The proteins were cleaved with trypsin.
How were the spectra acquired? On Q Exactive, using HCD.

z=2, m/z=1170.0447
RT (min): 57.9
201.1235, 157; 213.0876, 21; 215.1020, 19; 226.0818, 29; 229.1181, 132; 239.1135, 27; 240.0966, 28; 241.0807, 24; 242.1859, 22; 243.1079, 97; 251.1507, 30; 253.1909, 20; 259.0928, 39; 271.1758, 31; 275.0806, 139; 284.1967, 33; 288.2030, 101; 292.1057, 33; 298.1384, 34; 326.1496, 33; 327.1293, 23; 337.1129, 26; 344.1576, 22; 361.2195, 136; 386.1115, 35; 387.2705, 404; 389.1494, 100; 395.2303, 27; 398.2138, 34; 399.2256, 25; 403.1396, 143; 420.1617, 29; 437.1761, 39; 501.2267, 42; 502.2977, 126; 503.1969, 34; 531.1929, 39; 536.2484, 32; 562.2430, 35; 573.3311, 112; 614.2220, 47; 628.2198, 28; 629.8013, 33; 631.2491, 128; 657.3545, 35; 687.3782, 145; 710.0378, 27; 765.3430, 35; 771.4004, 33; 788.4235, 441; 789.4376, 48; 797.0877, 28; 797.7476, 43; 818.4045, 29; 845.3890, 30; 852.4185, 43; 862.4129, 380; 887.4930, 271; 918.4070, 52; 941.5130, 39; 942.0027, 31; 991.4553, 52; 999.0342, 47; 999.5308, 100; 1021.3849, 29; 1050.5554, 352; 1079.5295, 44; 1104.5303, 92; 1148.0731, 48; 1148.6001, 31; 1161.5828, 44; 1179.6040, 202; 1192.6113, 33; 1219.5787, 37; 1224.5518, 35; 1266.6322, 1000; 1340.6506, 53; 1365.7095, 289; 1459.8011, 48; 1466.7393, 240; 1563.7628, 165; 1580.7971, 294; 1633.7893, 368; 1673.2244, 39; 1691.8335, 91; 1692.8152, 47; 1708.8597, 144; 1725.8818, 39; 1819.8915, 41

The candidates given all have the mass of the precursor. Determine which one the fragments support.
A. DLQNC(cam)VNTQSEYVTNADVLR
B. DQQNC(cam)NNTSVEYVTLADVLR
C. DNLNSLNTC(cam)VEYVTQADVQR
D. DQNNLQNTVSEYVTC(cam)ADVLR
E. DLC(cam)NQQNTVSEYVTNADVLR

Option E, DLC(cam)NQQNTVSEYVTNADVLR.

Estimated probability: 0.90
Annotation: 1266.6322: y11 | 788.4235: y7 | 387.2705: y3 | 1050.5554: y9 | 1580.7971: y14 | 1365.7095: y12 | 887.4930: y8 | 1466.7393: y13 | 1179.6040: y10 | 1563.7628: y14-17 | 201.1235: a2 | 687.3782: y6 | 1708.8597: y15 | 403.1396: C(cam)NQ internal | 275.0806: C(cam)N internal | 229.1181: b2 | 631.2491: b5 | 502.2977: y4 | 573.3311: y5 | 288.2030: y2 | 389.1494: b3 | 243.1079: NQ internal | 1691.8335: y15-17 | 614.2220: b5-17 | 1161.5828: y10-18 | 1819.8915: y16-17 | 503.1969: b4 | 771.4004: y7-17 | 271.1758: y2-17 | 399.2256: ADVL internal | 344.1576: QNT internal | 215.1020: DV internal